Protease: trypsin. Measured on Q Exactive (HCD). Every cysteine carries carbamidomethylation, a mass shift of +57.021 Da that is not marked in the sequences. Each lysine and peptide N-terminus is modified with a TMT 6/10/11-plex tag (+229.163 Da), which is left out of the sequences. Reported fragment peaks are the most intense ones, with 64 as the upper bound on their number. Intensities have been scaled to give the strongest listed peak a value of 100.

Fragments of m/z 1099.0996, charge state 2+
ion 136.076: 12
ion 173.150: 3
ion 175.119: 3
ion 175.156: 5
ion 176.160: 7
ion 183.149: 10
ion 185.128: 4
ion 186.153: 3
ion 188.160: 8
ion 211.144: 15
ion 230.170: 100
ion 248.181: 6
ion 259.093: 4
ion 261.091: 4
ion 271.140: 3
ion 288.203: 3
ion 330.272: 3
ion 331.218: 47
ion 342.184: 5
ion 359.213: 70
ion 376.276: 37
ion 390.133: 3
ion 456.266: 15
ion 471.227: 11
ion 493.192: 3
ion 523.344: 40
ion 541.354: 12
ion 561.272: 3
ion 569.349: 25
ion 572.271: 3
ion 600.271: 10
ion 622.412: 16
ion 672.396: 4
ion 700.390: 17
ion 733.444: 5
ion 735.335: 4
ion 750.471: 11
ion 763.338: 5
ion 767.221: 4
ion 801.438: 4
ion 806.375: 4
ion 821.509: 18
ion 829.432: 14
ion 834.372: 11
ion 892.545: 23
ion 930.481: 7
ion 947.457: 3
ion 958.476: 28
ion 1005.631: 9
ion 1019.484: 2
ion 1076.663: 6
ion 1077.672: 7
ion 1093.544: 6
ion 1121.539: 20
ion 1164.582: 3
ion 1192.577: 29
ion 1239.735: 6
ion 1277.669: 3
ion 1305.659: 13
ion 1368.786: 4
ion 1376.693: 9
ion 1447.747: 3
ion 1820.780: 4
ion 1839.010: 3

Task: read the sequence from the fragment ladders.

The 2+ precursor at m/z 1099.0996 corresponds to a neutral mass of 2196.185 Da.

With water plus a proton (19.018) as the starting point, the y ladder from the C-terminus reads:
y1 376.276: +357.258 = K(+229.16)
y2 523.344: +147.068 = F
y3 622.412: +99.068 = V
y4 750.471: +128.059 = Q
y5 821.509: +71.038 = A
y6 892.545: +71.036 = A
y7 1005.631: +113.086 = L/I
y8 1076.663: +71.032 = A
y9 1239.735: +163.072 = Y
From the last y ion to the whole peptide (MH+): 957.46 = an unresolved gap

b-ion ladder, read starting at the N-terminus, from a single proton (1.007):
b1 359.213: +358.206 = E with the terminal +229.16
b2 456.266: +97.053 = P
b3 569.349: +113.083 = L/I
b4 700.390: +131.041 = M
b5 829.432: +129.042 = E
b6 958.476: +129.044 = E
b7 1121.539: +163.063 = Y
b8 1192.577: +71.038 = A
b9 1305.659: +113.082 = L/I
b10 1376.693: +71.034 = A
b11 1447.747: +71.054 = A

Assigned peptide EPLMEEYAIAAQVFK, theoretical mass 2196.191 Da. The mass differences alone cannot distinguish L from I.

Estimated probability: 99%
Marked peaks:
imm(Y)	136.076
PL-CO internal	183.149
AI internal	185.128
PL internal	211.144
intact tag	230.170
EE internal	259.093
ME internal	261.091
AAQ internal	271.140
a1	331.218
PLM internal	342.184
b1	359.213
y1	376.276
MEE internal	390.133
b2	456.266
PLME internal	471.227
EEYA internal	493.192
y2	523.344
a3	541.354
b3	569.349
PLMEE internal	600.271
y3	622.412
a4	672.396
b4	700.390
y4-NH3	733.444
y4	750.471
PLMEEY internal	763.338
a5	801.438
y5	821.509
b5	829.432
y6	892.545
a6	930.481
b6	958.476
y7	1005.631
y8	1076.663
y8 iso1	1077.672
a7	1093.544
b7	1121.539
a8	1164.582
b8	1192.577
y9	1239.735
a9	1277.669
b9	1305.659
b10	1376.693
b11	1447.747